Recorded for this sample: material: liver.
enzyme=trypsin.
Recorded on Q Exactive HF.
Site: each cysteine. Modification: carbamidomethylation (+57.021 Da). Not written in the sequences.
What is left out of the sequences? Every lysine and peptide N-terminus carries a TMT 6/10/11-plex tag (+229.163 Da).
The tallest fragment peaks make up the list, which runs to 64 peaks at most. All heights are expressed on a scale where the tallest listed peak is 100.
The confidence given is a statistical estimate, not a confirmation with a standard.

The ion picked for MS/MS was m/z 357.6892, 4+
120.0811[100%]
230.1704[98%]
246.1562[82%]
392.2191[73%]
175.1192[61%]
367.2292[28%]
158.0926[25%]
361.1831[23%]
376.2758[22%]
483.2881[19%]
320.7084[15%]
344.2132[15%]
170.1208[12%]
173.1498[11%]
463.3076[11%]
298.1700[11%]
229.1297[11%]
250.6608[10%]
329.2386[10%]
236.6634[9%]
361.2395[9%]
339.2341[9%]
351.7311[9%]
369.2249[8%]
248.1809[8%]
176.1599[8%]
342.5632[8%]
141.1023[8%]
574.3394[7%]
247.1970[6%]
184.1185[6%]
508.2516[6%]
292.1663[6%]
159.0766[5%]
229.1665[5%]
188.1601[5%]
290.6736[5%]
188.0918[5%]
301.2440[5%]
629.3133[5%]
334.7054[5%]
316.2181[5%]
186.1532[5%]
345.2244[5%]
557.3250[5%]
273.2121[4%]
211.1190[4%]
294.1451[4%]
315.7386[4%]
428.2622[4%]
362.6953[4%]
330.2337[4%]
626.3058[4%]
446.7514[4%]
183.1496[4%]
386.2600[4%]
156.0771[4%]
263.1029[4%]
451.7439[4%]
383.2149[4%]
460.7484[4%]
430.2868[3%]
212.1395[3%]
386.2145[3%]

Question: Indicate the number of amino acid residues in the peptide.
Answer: It has 10 residues.

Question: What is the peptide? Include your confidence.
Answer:
1) NRPADHFDAR (confidence 99%)

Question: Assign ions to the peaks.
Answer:
imm. F 120.0811
intact tag 230.1704
y2 246.1562
b5 2+ 392.2191
y1 175.1192
y1-NH3 158.0926
y3 361.1831
b2-NH3 483.2881
b1 344.2132
y2-NH3 229.1297
b2 2+ 250.6608
y4 508.2516
b3-NH3 2+ 290.6736
b4 2+ 334.7054
a1 316.2181
internal FD 263.1029
b6-H2O 2+ 451.7439
b5-H2O 2+ 383.2149
b6 2+ 460.7484

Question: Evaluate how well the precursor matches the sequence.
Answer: m/z calculated: 357.6890. Resulting error: +0.6 ppm.